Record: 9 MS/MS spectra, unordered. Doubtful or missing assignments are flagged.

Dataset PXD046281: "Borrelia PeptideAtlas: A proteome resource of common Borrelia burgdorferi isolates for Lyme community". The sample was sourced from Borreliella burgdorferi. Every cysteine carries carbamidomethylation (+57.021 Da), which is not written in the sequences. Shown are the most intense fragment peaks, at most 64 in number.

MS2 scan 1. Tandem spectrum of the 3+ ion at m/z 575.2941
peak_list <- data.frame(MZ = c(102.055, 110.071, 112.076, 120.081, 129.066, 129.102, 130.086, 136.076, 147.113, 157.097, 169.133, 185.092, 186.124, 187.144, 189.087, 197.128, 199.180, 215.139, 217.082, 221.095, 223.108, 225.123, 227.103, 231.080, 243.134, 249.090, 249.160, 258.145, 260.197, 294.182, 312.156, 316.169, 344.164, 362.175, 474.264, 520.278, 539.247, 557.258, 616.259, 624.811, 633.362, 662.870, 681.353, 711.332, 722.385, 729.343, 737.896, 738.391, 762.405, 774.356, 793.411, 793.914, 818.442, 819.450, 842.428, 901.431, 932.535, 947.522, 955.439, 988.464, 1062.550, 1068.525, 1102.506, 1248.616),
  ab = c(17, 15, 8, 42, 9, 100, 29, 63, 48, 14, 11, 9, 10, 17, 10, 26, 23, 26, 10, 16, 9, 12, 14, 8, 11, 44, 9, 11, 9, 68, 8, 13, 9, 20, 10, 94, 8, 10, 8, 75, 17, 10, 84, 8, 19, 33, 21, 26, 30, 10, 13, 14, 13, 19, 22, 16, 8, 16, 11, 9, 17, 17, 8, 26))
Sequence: M(ox)TILGEDGKEIPEFK via the M+1 peak
Certainty: 0.99
Share of listed intensity explained: 67%
Bond coverage: 10 of 14
Observed mass: 1722.860 Da (M+1 peak)
Residues the ladder does not order: M1-T2, G5-E6, G8-K9, P12-E13
Peak assignments: 102.055: immonium E; 120.081: immonium F; 129.102: y1-H2O; 130.086: y1-NH3; 147.113: y1; 185.092: b2-CH4SO; 186.124: GK internal; 187.144: TI-CO internal; 197.128: TI-H2O internal; 215.139: TI internal; 221.095: a2; 225.123: EI-H2O internal; 227.103: PE internal; 231.080: b2-H2O; 243.134: EI internal; 249.090: b2; 258.145: KE internal; 294.182: y2; 344.164: b3-H2O; 362.175: b3; 474.264: y8 2+; 520.278: y4; 624.811: y11 2+; 633.362: y5; 681.353: y12 2+; 737.896: y13 2+; 738.391: y13 2+ isotope; 762.405: y6; 947.522: y8; 1062.550: y9; 1248.616: y11

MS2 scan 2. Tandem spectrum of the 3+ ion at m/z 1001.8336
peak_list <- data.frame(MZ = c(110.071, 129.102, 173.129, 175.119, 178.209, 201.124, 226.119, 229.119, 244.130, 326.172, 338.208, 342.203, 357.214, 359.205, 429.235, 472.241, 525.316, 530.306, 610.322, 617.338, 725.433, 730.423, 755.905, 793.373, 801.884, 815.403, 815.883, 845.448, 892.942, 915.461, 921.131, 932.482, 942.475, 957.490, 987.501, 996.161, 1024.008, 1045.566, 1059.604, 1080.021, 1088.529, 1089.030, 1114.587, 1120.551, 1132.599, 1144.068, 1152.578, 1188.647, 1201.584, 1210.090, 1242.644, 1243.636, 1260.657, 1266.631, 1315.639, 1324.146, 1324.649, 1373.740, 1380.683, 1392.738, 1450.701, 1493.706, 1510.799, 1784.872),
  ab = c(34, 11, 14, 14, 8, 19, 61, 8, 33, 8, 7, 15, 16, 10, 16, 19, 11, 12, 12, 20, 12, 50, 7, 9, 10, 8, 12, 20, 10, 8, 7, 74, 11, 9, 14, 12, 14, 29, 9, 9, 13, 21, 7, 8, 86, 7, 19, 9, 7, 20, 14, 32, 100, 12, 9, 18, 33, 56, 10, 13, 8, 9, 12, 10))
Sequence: (ac)-SLLDLDKEYVCNHLQSISDLSGANLR via the M+1 peak
Certainty: 0.99
Share of listed intensity explained: 77%
Bond coverage: 20 of 25
Observed mass: 3002.479 Da (M+1 peak)
Residues the ladder does not order: S1-L2, C11-N12, G22-L25
Peak assignments: 110.071: immonium H; 173.129: SI-CO internal; 175.119: y1; 201.124: SI internal; 229.119: LD internal; 244.130: DK internal; 338.208: b3-H2O; 342.203: LLD internal; 357.214: LDK internal; 429.235: ISDL internal; 472.241: DLDK internal; 530.306: y5; 617.338: y6; 730.423: y7; 755.905: y14 2+; 845.448: y8; 892.942: y16 2+; 915.461: y9-NH3; 932.482: y9; 942.475: y17 2+; 1024.008: y18 2+; 1045.566: y10; 1080.021: y19-NH3 2+; 1088.529: y19 2+; 1089.030: y19 2+ isotope; 1114.587: y11-H2O; 1132.599: y11; 1144.068: y20-NH3 2+; 1152.578: y20 2+; 1210.090: y21 2+; 1242.644: y12-H2O; 1243.636: y12-NH3; 1260.657: y12; 1266.631: y22 2+; 1315.639: y23-NH3 2+; 1324.146: y23 2+; 1324.649: y23 2+ isotope; 1373.740: y13; 1380.683: y24 2+; 1510.799: y14; 1784.872: y16

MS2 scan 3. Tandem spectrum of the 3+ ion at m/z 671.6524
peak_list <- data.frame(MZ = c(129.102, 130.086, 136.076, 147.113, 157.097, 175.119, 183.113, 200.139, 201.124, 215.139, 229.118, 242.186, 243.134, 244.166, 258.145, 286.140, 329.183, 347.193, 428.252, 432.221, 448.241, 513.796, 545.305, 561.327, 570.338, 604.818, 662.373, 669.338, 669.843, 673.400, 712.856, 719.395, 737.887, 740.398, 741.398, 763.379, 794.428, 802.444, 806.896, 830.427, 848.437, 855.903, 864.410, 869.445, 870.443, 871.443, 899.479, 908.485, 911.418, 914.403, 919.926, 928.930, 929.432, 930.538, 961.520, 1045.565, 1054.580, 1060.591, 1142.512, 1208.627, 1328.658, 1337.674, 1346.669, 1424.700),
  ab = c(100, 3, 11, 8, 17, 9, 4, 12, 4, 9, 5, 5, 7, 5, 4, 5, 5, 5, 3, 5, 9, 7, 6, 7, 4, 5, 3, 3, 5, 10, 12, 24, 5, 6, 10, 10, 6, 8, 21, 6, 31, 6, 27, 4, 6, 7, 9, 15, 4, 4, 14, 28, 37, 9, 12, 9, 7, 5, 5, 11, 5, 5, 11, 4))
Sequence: (ac)-IEDSTSEYDKEKLQER via the M+1 peak
Certainty: 0.99
Share of listed intensity explained: 38%
Bond coverage: 14 of 15
Observed mass: 2011.935 Da (M+1 peak)
Residues the ladder does not order: Q14-E15
Peak assignments: 136.076: immonium Y; 175.119: y1; 432.221: y3; 545.305: y4; 604.818: y9 2+; 669.338: y10 2+; 669.843: y10 2+ isotope; 673.400: y5; 712.856: y11 2+; 763.379: y12 2+; 802.444: y6; 806.896: y13 2+; 855.903: y14-NH3 2+; 864.410: y14 2+; 919.926: y15-H2O 2+; 928.930: y15 2+; 929.432: y15 2+ isotope; 930.538: y7; 1045.565: y8; 1208.627: y9; 1337.674: y10; 1424.700: y11

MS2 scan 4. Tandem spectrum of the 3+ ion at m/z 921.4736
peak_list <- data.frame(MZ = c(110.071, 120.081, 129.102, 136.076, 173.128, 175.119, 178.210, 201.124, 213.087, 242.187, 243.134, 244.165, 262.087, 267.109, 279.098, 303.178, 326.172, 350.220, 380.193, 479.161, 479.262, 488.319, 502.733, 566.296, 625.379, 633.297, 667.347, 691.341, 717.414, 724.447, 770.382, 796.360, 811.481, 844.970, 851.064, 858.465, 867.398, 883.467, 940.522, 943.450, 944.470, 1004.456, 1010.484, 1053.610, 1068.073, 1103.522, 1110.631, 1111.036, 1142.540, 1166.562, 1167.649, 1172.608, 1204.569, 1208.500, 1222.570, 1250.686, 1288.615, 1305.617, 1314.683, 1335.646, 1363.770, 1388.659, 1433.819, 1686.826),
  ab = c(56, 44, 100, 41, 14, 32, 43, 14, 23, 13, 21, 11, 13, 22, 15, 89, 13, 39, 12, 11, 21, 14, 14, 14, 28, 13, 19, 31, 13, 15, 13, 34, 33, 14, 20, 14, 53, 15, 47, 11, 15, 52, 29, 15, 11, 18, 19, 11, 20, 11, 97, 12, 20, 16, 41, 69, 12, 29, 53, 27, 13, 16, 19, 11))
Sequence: YDIKFLDDPDLIM(ox)GGIESVHTLVR
Certainty: 0.99
Share of listed intensity explained: 43%
Bond coverage: 15 of 23
Observed mass: 2761.399 Da
Residues the ladder does not order: Y1-D2, I3-F5, L6-D8, P9-D10, T21-V23
Peak assignments: 110.071: immonium H; 120.081: immonium F; 136.076: immonium Y; 175.119: y1; 262.087: M(ox)GG internal; 279.098: b2; 326.172: PDL internal; 488.319: y4; 625.379: y5; 667.347: b5; 724.447: y6; 811.481: y7; 940.522: y8; 1010.484: b8; 1053.610: y9; 1110.631: y10; 1167.649: y11; 1222.570: b10; 1250.686: y12-CH4SO; 1314.683: y12; 1335.646: b11; 1363.770: y13-CH4SO

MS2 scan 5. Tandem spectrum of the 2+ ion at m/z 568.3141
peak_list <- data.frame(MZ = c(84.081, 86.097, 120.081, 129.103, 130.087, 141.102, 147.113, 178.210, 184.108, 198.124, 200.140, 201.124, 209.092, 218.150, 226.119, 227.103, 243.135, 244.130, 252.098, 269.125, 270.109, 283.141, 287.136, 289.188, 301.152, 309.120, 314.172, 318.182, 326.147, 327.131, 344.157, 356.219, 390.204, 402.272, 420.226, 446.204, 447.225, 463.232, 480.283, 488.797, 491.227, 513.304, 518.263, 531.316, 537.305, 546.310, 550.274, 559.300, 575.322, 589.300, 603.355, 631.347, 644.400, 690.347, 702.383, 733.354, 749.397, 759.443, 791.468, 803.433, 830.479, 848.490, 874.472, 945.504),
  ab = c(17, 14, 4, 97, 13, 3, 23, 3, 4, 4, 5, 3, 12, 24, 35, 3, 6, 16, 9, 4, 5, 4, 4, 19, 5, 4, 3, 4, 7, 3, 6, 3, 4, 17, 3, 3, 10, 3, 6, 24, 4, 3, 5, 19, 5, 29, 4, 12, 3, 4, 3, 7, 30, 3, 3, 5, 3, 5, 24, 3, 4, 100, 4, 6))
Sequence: (ac)-DKGFIELAAK via the M+2 peak
Certainty: 0.90
Share of listed intensity explained: 66%
Bond coverage: 9 of 9
Observed mass: 1134.614 Da (M+2 peak)
Residues the ladder does not order: none
Peak assignments: 84.081: immonium K-NH3; 86.097: immonium L/I; 120.081: immonium F; 129.103: y1-H2O; 130.087: y1-NH3; 147.113: y1; 200.140: y2-H2O; 201.124: y2-NH3; 218.150: y2; 243.135: IE internal; 289.188: y3; 314.172: ELA internal; 318.182: GFI internal; 356.219: IEL internal; 390.204: FIE internal; 402.272: y4; 447.225: GFIE internal; 480.283: y9-NH3 2+; 488.797: y9 2+; 513.304: y5-H2O; 531.316: y5; 644.400: y6; 791.468: y7; 830.479: y8-H2O; 848.490: y8

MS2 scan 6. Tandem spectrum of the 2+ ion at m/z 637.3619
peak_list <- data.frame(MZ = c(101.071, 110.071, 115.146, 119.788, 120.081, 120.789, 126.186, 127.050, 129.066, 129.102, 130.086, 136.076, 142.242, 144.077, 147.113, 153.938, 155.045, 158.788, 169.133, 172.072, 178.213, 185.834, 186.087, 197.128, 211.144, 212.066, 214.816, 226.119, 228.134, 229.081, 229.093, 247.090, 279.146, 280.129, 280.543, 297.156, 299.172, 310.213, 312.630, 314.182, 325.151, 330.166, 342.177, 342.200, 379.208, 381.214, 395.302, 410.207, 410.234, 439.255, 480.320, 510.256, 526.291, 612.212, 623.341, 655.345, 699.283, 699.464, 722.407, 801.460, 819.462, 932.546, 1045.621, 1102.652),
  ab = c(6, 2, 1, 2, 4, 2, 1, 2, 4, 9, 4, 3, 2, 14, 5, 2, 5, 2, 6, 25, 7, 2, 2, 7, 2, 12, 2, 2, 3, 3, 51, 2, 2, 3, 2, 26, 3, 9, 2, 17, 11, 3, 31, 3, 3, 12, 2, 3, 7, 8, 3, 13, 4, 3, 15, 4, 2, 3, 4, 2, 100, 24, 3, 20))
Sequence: no reliable match
Observed mass: 1272.709 Da

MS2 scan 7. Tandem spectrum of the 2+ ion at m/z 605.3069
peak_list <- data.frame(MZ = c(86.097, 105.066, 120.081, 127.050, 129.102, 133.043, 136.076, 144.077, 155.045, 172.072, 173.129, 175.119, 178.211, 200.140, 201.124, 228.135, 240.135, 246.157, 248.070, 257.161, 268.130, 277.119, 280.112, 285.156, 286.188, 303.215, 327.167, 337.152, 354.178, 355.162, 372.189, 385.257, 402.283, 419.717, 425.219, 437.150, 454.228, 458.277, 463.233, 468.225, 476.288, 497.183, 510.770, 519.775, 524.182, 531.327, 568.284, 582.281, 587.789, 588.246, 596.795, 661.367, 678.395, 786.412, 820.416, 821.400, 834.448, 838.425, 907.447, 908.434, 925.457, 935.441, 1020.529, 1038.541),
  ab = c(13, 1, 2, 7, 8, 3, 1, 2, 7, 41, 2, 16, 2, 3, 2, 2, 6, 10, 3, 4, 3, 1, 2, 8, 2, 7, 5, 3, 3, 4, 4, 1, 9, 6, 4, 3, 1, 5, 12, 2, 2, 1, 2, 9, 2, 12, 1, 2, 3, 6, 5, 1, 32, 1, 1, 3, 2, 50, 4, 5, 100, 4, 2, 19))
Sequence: GNLSCFEVKR
Certainty: 0.99
Share of listed intensity explained: 84%
Bond coverage: 8 of 9
Observed mass: 1208.599 Da
Residues the ladder does not order: G1-N2
Peak assignments: 86.097: immonium L/I; 120.081: immonium F; 133.043: immonium C(cam); 144.077: a2; 155.045: b2-NH3; 172.072: b2; 173.129: LS-CO internal; 175.119: y1; 200.140: NL-CO internal; 201.124: LS internal; 228.135: NL internal; 248.070: SC internal; 257.161: a3; 268.130: b3-NH3; 277.119: FE internal; 285.156: b3; 286.188: y2-NH3; 303.215: y2; 354.178: b4-H2O; 355.162: b4-NH3; 372.189: b4; 385.257: y3-NH3; 402.283: y3; 419.717: y6 2+; 437.150: CFE internal; 454.228: y7-H2O 2+; 463.233: y7 2+; 510.770: y8-H2O 2+; 519.775: y8 2+; 524.182: SCFE internal; 531.327: y4; 568.284: y9-NH3 2+; 596.795: precursor-NH3 2+; 661.367: y5-NH3; 678.395: y5; 820.416: y6-H2O; 821.400: y6-NH3; 838.425: y6; 907.447: y7-H2O; 908.434: y7-NH3; 925.457: y7; 1020.529: y8-H2O; 1038.541: y8

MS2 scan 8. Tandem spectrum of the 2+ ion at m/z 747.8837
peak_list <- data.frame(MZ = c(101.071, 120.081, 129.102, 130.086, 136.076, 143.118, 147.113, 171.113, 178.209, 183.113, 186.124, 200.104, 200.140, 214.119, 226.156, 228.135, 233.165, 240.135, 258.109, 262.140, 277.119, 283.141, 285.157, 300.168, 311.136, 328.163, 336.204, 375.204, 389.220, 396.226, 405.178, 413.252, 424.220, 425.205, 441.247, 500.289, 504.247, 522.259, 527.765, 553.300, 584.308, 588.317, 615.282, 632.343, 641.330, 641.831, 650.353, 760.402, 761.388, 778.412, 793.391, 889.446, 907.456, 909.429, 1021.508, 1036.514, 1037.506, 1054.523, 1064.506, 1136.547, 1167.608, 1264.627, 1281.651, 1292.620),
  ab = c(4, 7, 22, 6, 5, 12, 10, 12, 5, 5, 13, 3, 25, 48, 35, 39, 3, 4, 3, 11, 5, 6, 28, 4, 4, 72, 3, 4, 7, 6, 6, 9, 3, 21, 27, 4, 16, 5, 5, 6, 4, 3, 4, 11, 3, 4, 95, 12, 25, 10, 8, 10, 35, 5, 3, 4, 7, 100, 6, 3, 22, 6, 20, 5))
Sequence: (ac)-GIN(deam)IFEQPKYDK
Certainty: 0.85
Share of listed intensity explained: 56%
Bond coverage: 9 of 11
Observed mass: 1493.753 Da
Residues the ladder does not order: G1-N3
Peak assignments: 101.071: immonium Q; 120.081: immonium F; 129.102: y1-H2O; 130.086: y1-NH3; 136.076: immonium Y; 147.113: y1; 226.156: PK internal; 258.109: EQ internal; 262.140: y2; 277.119: FE internal; 389.220: PKY internal; 405.178: FEQ internal; 425.205: y3; 504.247: PKYD internal; 527.765: y8 2+; 553.300: y4; 584.308: y9 2+; 632.343: y5-H2O; 650.353: y5; 760.402: y6-H2O; 761.388: y6-NH3; 778.412: y6; 889.446: y7-H2O; 907.456: y7; 1036.514: y8-H2O; 1037.506: y8-NH3; 1054.523: y8; 1167.608: y9; 1264.627: y10-H2O

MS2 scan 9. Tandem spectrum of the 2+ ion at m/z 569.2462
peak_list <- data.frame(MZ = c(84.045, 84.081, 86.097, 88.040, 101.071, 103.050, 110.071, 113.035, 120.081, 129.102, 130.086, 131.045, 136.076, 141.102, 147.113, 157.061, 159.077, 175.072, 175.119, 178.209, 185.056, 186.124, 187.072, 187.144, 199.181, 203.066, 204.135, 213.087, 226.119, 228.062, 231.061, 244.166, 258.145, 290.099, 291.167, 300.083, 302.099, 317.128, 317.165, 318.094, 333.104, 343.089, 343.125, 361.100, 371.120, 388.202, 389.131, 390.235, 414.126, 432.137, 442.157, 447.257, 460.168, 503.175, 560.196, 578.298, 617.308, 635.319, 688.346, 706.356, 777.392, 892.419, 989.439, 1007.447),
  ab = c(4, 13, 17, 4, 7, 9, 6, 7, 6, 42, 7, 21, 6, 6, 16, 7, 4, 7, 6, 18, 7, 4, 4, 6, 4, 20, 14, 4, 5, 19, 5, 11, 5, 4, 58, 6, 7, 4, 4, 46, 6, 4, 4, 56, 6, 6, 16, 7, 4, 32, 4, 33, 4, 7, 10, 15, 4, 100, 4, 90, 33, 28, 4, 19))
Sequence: (ac)-SDDAAGMGVSGK via the M+1 peak
Certainty: 0.90
Share of listed intensity explained: 57%
Bond coverage: 11 of 11
Observed mass: 1136.478 Da (M+1 peak)
Residues the ladder does not order: none
Peak assignments: 84.081: immonium K-NH3; 88.040: immonium D; 129.102: y1-H2O; 130.086: y1-NH3; 147.113: y1; 159.077: DA-CO internal; 186.124: y2-H2O; 187.072: DA internal; 203.066: DD-CO internal; 204.135: y2; 231.061: DD internal; 291.167: y3; 302.099: DDA internal; 317.128: AGMG internal; 390.235: y4; 447.257: y5; 578.298: y6; 617.308: y7-H2O; 635.319: y7; 688.346: y8-H2O; 706.356: y8; 777.392: y9; 892.419: y10; 989.439: y11-H2O; 1007.447: y11